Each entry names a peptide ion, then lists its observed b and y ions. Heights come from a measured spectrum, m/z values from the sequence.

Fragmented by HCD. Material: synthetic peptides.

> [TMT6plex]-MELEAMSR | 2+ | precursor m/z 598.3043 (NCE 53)
175.119	56	y1
262.151	11	y2
361.211	36	b1
393.191	4	y3
464.229	17	y4
490.253	100	b2
593.271	3	y5
603.337	37	b3
706.355	3	y6
732.380	32	b4
803.417	4	b5
835.398	1	y7

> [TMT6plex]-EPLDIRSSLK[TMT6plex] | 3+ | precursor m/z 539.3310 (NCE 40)
332.216	2	y4²⁺
359.213	31	b1
376.276	11	y1
410.266	3	y5²⁺
456.266	5	b2
466.808	100	y6²⁺
477.285	2	b6²⁺
489.360	5	y2
569.350	6	b3
576.392	7	y3
629.390	11	y9²⁺
663.424	19	y4
684.377	53	b4
797.461	2	b5

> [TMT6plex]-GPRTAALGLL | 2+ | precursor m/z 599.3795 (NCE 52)
132.102	60	y1
245.186	19	y2
287.192	100	b1
356.719	33	b5²⁺
384.244	15	b2
392.237	35	b6²⁺
448.779	8	b7²⁺
477.290	12	b8²⁺
540.346	15	b3
641.393	10	b4
712.430	48	b5
783.467	40	b6
896.552	17	b7
953.573	12	b8

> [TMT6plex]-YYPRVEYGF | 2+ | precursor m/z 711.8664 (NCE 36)
166.086	22	y1
223.108	21	y2
386.171	7	y3
393.234	50	b1
405.229	28	b4²⁺
519.284	39	b6²⁺
556.297	100	b2
600.816	5	b7²⁺
629.327	12	b8²⁺
653.350	5	b3
867.436	59	y7
1030.499	46	y8
1037.562	7	b6